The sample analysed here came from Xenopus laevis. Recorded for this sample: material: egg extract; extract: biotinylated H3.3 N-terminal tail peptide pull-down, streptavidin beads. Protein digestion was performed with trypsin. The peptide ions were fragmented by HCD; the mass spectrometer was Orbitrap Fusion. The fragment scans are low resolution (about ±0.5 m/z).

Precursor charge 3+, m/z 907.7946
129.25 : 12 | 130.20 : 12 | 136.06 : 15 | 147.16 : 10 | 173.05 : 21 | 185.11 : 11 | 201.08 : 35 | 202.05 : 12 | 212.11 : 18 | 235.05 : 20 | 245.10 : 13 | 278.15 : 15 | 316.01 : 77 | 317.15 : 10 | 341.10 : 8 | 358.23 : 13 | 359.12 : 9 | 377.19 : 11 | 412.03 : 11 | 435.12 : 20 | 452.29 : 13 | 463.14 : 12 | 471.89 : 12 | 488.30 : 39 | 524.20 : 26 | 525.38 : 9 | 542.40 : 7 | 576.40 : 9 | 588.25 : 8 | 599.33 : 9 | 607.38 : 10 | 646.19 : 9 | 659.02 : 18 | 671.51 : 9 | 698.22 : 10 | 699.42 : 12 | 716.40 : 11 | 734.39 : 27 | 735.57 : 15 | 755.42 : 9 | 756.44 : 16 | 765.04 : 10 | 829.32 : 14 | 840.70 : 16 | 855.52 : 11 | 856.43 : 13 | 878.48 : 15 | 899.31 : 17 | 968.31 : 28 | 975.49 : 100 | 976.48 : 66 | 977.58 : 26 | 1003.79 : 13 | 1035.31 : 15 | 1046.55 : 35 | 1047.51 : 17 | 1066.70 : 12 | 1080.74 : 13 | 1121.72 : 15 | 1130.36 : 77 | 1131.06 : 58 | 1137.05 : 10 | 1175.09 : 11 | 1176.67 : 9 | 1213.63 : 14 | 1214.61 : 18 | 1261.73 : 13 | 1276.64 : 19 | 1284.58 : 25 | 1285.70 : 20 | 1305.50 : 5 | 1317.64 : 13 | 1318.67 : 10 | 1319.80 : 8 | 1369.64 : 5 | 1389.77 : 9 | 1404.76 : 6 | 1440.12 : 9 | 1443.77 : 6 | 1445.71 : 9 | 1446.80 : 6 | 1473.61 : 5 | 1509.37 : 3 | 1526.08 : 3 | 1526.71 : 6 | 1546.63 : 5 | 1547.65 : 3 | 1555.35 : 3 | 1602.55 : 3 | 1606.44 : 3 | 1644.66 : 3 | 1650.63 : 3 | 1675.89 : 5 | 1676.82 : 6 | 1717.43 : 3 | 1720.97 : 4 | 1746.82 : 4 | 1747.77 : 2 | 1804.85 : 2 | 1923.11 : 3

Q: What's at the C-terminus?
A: Residue: lysine (K).

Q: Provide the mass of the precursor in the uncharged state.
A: 2720.362 Da, which is the difference m/z − 1.00728 multiplied by 3.

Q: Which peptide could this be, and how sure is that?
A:
1. AEDFPNLFRQVQTEAPGSPIFVMK | 0.99

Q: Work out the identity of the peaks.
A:
147.16,y1
173.05,a2
201.08,b2
278.15,y2
316.01,b3
377.19,y3
435.12,a4
463.14,b4
488.30,y9(2+)
524.20,y4
525.38,y4 iso1
588.25,y11(2+)
716.40,y6-H2O
734.39,y6
735.57,y6 iso1
765.04,b13-H2O(2+)
878.48,y8
968.31,y17(2+)
975.49,y9
976.48,y9 iso1
1046.55,y10
1047.51,y10 iso1
1130.36,y20(2+)
1213.63,b22-H2O(2+)
1276.64,y12
1317.64,b11
1318.67,b11 iso1
1404.76,y13
1445.71,b12
1446.80,b12 iso1
1546.63,b13
1547.65,b13 iso1
1675.89,b14
1676.82,b14 iso1
1746.82,b15
1747.77,b15 iso1

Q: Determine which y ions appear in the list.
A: y1, y2, y3, y4, y6, y8, y9, y10, y11, y12, y13, y17 and y20.

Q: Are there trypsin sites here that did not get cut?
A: Cleavage did not occur after R9; the total is 1.

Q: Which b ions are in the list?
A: b2, b3, b4, b11, b12, b13, b14 and b15.

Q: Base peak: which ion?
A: At m/z 975.49: y9, corresponding to the last 9 residues (PGSPIFVMK), charge 1+.